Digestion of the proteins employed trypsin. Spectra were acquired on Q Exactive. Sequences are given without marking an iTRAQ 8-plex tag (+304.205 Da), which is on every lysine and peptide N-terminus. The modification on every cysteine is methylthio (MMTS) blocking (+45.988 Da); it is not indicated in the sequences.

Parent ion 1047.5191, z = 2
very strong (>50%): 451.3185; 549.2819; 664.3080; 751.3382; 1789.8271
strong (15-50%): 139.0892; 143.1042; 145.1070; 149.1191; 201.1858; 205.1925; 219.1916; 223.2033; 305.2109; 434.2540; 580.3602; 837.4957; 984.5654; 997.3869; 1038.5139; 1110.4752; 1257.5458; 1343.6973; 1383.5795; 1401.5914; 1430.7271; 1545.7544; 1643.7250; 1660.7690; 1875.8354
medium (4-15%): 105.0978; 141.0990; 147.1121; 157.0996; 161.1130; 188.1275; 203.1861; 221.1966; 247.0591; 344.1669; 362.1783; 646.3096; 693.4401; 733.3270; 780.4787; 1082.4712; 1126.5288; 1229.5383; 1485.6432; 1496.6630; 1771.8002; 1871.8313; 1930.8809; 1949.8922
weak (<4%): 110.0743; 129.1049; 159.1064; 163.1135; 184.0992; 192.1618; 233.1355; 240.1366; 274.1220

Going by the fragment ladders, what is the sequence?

The neutral mass of the precursor (m/z 1047.5191, 2+) is 2093.024 Da.

The y series is read from the C-terminus and starts from water plus a proton (19.018):
y1 451.3185: +432.3007 = K(+304.21)
y2 580.3602: +129.0417 = E
y3 693.4401: +113.0799 = L/I
y4 780.4787: +87.0386 = S
y5 837.4957: +57.0170 = G
y6 984.5654: +147.0697 = F
y 1343.6973: +359.1319 = a stretch that the mass alone does not identify
y 1430.7271: +87.0298 = S
y 1545.7544: +115.0273 = D
y 1660.7690: +115.0146 = D
From the final y ion to the whole peptide (MH+): 433.26 = E with the terminal +304.21

We read the b series from the N-terminus, starting from a proton (1.007):
b1 434.2540: +433.2467 = E with the terminal +304.21
b2 549.2819: +115.0279 = D
b3 664.3080: +115.0261 = D
b4 751.3382: +87.0302 = S
b6 997.3869: +246.0487 = a gap that fits C(+45.99) + P, or D + M (order open)
b7 1110.4752: +113.0883 = L/I
b8 1257.5458: +147.0706 = F
b10 1401.5914: +144.0456 = a gap that fits G + S (order open)
b12 1643.7250: +242.1336 = a gap that fits E + L/I (order open)
Beyond the last b ion, up to the whole peptide (MH+, less water): 432.30 = K(+304.21)

Putting the steps together: EDDS[246.0487 Da]LFGSLEK. This is not a full sequence. L stands for leucine or isoleucine, which have the same mass.

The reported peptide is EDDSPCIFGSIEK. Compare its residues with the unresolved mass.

The gap of 246.0487 is PC[Methylthio], calculated 246.050.
The whole peptide comes to 2093.027 Da, against 2093.024 measured.

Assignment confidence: 99%
Explained peaks: 664.3080 is b3, 549.2819 is b2, 751.3382 is b4, 451.3185 is y1, 434.2540 is b1, 1110.4752 is b7, 1430.7271 is y10, 1038.5139 is precursor-H2O++, 984.5654 is y6, 997.3869 is b6, 837.4957 is y5, 1343.6973 is y9, 580.3602 is y2, 1257.5458 is b8, 1643.7250 is b12, 1660.7690 is y12, 1383.5795 is b10-H2O, 1545.7544 is y11, 1401.5914 is b10, 305.2109 is intact tag, 1082.4712 is a7, 693.4401 is y3, 733.3270 is b4-H2O, 780.4787 is y4, 1496.6630 is b11-H2O, 1229.5383 is a8